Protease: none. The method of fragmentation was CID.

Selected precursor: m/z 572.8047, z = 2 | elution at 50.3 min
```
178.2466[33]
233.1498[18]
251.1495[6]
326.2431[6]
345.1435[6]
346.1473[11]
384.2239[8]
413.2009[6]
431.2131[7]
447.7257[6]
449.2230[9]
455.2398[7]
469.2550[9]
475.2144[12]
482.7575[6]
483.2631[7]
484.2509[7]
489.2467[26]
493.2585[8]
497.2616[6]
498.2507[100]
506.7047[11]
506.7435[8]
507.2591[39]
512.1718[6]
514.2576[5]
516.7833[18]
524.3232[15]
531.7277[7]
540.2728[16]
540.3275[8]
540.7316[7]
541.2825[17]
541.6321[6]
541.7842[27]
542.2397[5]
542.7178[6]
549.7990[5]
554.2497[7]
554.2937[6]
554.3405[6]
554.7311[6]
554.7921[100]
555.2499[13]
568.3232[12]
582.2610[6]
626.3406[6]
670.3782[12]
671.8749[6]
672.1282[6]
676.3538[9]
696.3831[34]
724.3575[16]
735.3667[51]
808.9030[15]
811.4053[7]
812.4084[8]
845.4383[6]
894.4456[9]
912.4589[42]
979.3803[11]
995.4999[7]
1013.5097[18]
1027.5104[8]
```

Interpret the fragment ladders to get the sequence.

The precursor, m/z 572.8047 with charge state 2+, has neutral mass 1143.595 Da.

y series, read from the C-terminus, beginning at water plus a proton (19.018):
y2 233.1498: +214.1320 = a gap, perhaps L/I + T
y4 449.2230: +216.0732 = a gap, perhaps D + T, or E + S
y6 676.3538: +227.1308 = a gap, perhaps A + R, or L/I + N, or Q + V
y8 894.4456: +218.0918 = a gap, perhaps A + F, or A + M(+15.99), or M + S
From the final y ion to the whole peptide (MH+): 250.16 = a gap, perhaps H + L/I

With a proton (1.007) as the starting point, the b ladder from the N-terminus reads:
b2 251.1495: +250.1422 = a gap, perhaps H + L/I
b4 469.2550: +218.1055 = a gap, perhaps A + F
b5 568.3232: +99.0682 = V
b6 696.3831: +128.0599 = Q
b7 811.4053: +115.0222 = D
b8 912.4589: +101.0536 = T
b9 1013.5097: +101.0508 = T
MH+ - H2O - last b ion: 113.08 = L/I

Putting the steps together: [250.1422 Da][218.1055 Da]VQDTTL. This is not a full sequence. I and L are not distinguished.

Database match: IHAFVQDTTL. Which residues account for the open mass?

Gap 250.1422 -> IH (250.143)
Gap 218.1055 -> AF (218.106)
Its calculated mass is 1143.592 Da, and the precursor gives 1143.595.

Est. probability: 0.99
Peak identities: y2 (233.15) | b2 (251.15) | y4-H2O (431.21) | b8-H2O 2+ (447.73) | y4 (449.22) | int(HAFV) (455.24) | b4 (469.26) | b9-H2O 2+ (498.25) | b9 2+ (507.26) | a5 (540.33) | b5 (568.32) | y6 (676.35) | b6 (696.38) | b7 (811.41) | y8 (894.45) | b8 (912.46) | b9-H2O (995.50) | b9 (1013.51)